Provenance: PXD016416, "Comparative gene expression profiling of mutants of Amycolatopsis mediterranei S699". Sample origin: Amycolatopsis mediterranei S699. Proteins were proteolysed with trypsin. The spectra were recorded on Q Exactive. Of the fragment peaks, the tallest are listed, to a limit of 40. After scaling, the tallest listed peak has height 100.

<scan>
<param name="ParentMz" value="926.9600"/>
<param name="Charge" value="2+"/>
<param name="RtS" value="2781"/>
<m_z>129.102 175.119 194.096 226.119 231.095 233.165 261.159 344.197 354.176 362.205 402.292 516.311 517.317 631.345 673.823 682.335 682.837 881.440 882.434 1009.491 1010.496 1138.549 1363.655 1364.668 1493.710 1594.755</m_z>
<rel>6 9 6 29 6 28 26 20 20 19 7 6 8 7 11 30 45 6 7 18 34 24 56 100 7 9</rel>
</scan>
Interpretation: IFTEPQQGASYDDLLR
Certainty: 0.90
Molecular formula: C82H125N21O28 | Mass error: +2.8 ppm | Share of listed intensity explained: 29% | Protein: Monooxygenase (RAM_11020, A0A9R0U7I3) | Residues: 5-20 | Taxon: Amycolatopsis mediterranei
Ion assignments: 175.119 is y1, 516.311 is y4, 631.345 is y5, 881.440 is y7, 1009.491 is y9, 261.159 is b2, 362.205 is b3, 344.197 is b3-H2O, 233.165 is a2, 354.176 is internal PQQ